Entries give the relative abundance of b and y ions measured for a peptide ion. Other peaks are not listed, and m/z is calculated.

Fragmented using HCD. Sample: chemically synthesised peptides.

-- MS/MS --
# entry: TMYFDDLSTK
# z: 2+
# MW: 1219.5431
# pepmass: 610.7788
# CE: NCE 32
Peak m/z	Relative	ion
147.1128	7	y1
233.0954	56	b2
248.1605	9	y2
335.1925	26	y3
396.1588	8	b3
448.2766	20	y4
494.7347	3	y8^2
543.2272	1	b4
563.3035	18	y5
678.3304	34	y6
773.2811	1	b6
825.3989	54	y7
988.4622	100	y8
1119.5027	4	y9

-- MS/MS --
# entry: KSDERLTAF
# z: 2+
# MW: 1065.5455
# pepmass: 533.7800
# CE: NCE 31
Peak m/z	Relative	ion
166.0863	20	y1
216.1343	3	b2
237.1234	6	y2
331.1612	5	b3
415.7220	7	b7^2
451.2405	11	b8^2
607.3562	3	y5
736.3988	34	y6
830.4366	3	b7
851.4258	28	y7
901.4738	5	b8
938.4578	100	y8

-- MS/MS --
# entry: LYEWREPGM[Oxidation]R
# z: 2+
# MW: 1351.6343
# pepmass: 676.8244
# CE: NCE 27
Peak m/z	Relative	ion
175.1190	36	y1
277.1547	14	b2
406.1973	10	b3
474.2294	100	y7^2
476.2286	74	y4
605.2712	7	y5
748.3777	11	b5
877.4203	97	b6
1178.5299	13	b9

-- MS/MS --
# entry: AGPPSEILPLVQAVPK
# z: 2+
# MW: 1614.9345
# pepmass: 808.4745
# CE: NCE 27
Peak m/z	Relative	ion
129.0659	1	b2
147.1128	1	y1
226.1186	6	b3
244.1656	18	y2
323.1714	2	b4
343.2340	2	y3
410.2034	1	b5
414.2711	1	y4
539.2460	6	b6
542.3297	3	y5
641.3981	1	y6
652.3301	9	b7
695.9188	2	y13^2
744.4453	100	y14^2
754.4822	1	y7
765.4141	13	b8
772.9560	3	y15^2
851.5349	26	y8
862.4669	1	b9
964.6190	15	y9
975.5510	1	b10
1074.6194	2	b11
1077.7030	9	y10
1202.6780	1	b12
1206.7456	3	y11
1273.7151	1	b13
1293.7777	4	y12
1372.7834	4	b14
1390.8304	14	y13

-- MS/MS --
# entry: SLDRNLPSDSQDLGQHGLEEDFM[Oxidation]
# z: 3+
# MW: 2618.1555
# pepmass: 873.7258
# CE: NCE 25
Peak m/z	Relative	ion
166.0532	100	y1
313.1216	53	y2
428.1486	14	y3
543.2647	5	b10^2
557.1912	8	y4
664.8075	7	b12^2
686.2338	8	y5
699.3784	33	b6
721.3495	5	b13^2
882.4190	7	b16^2
910.9297	10	b17^2
960.8995	16	y17^2
967.4717	21	b18^2
998.4902	10	b9
1031.9930	35	b19^2
1096.5144	33	b20^2
1154.0278	92	b21^2
1178.4783	11	y10
1213.5808	14	b11
1227.5620	83	b22^2
1328.6077	8	b12

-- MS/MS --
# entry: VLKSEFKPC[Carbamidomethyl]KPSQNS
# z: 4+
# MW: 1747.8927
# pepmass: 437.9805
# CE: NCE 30
Peak m/z	Relative	ion
106.0499	54	y1
213.1598	100	b2
220.0928	29	y2
341.2547	12	b3
428.2867	18	b4
459.2109	13	y8^2
467.9235	10	b12^3
512.9207	28	y13^3
523.2584	9	y9^2
532.2361	30	y5
550.6154	18	y14^3
557.3293	19	b5
596.7926	21	y10^2
660.3311	30	y6
701.3816	10	b12^2
704.3978	51	b6
704.8299	85	y12^2
768.8774	16	y13^2
832.4927	32	b7
917.4146	48	y8

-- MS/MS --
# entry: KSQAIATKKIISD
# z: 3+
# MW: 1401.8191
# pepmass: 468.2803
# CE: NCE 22
Peak m/z	Relative	ion
134.0448	8	y1
216.1343	1	b2
221.0768	27	y2
264.6606	3	b5^2
300.1792	2	b6^2
334.1609	2	y3
344.1928	1	b3
350.7030	1	b7^2
352.2211	2	y6^2
402.7449	9	y7^2
415.2299	9	b4
438.2635	8	y8^2
478.7980	4	b9^2
494.8055	2	y9^2
528.3140	9	b5
530.3240	5	y10^2
535.3400	7	b10^2
575.3399	4	y5
591.8821	36	b11^2
594.3533	9	y11^2
599.3511	5	b6
635.3981	13	b12^2
637.8694	100	y12^2
700.3988	2	b7
703.4349	2	y6
804.4825	6	y7
875.5197	5	y8

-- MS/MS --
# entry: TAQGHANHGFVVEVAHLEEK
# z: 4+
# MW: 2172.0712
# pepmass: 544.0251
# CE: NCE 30
Peak m/z	Relative	ion
147.1128	56	y1
173.0921	100	b2
276.1554	42	y2
301.1506	17	b3
328.1741	39	y5^2
363.6927	19	y6^2
405.1980	16	y3
407.2037	4	b12^3
409.1886	21	b8^2
413.2269	23	y7^2
437.6994	31	b9^2
477.7482	15	y8^2
495.2310	19	b5
498.5964	6	y13^3
511.2336	49	b10^2
518.2820	47	y4
527.2824	35	y9^2
536.6107	6	y14^3
552.6061	12	b16^3
560.2898	22	y15^3
560.7678	43	b11^2
566.2681	8	b6
576.8166	26	y10^2
590.3008	17	b17^3
605.9761	20	y16^3
610.3020	28	b12^2
624.9832	95	y17^3
633.3150	30	b18^3
650.3508	21	y11^2
655.3409	54	y5
667.6694	68	y18^3
674.8233	64	b13^2
676.3292	24	b19^3
678.8615	35	y12^2
691.3484	35	y19^3
724.3575	26	b14^2
726.3781	47	y6
747.3910	10	y13^2
759.8760	13	b15^2
825.4465	34	y7
828.4055	9	b16^2
839.9310	8	y15^2
954.4891	47	y8
1053.5575	30	y9
1152.6259	5	y10

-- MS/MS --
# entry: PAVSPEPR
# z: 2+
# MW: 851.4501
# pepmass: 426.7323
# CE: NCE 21
Peak m/z	Relative	ion
169.0972	100	b2
175.1190	5	y1
268.1656	42	b3
272.1717	58	y2
355.1976	32	b4
498.2671	61	y4
581.2930	24	b6
585.2991	74	y5
684.3675	96	y6
755.4046	36	y7

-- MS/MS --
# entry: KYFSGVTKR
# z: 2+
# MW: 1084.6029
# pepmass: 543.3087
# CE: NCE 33
Peak m/z	Relative	ion
175.1190	20	y1
292.1656	9	b2
397.7296	5	y7^2
404.2616	5	y3
439.2340	5	b3
479.2613	5	y8^2
560.3515	15	y5
647.3835	41	y6
794.4519	100	y7
957.5153	69	y8

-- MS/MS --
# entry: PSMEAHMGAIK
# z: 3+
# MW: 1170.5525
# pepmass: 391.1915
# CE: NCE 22
Peak m/z	Relative	ion
147.1128	21	y1
185.0921	10	b2
260.1969	2	y2
327.1392	30	b6^2
328.6811	6	y6^2
364.1996	17	y7^2
388.2554	14	y4
392.6595	5	b7^2
421.1702	6	b8^2
428.7209	5	y8^2
445.1751	6	b4
456.6888	28	b9^2
494.2411	31	y9^2
513.2308	7	b10^2
516.2123	3	b5
519.2960	19	y5
537.7571	100	y10^2
653.2712	4	b6
656.3549	6	y6
727.3920	6	y7
856.4346	5	y8
912.3702	6	b9

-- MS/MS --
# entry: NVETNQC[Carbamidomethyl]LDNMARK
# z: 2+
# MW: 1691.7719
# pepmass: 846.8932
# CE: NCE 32
Peak m/z	Relative	ion
147.1128	15	y1
214.1186	100	b2
303.2139	21	y2
343.1612	60	b3
374.2510	19	y3
444.2089	7	b4
505.2915	10	y4
558.2518	8	b5
568.2710	8	y9^2
619.3344	74	y5
675.8163	37	y11^2
686.3104	9	b6
734.3614	38	y6
740.3376	66	y12^2
789.8718	9	y13^2
1007.4761	87	y8
1135.5347	52	y9
1249.5776	76	y10
1350.6252	68	y11
1479.6678	49	y12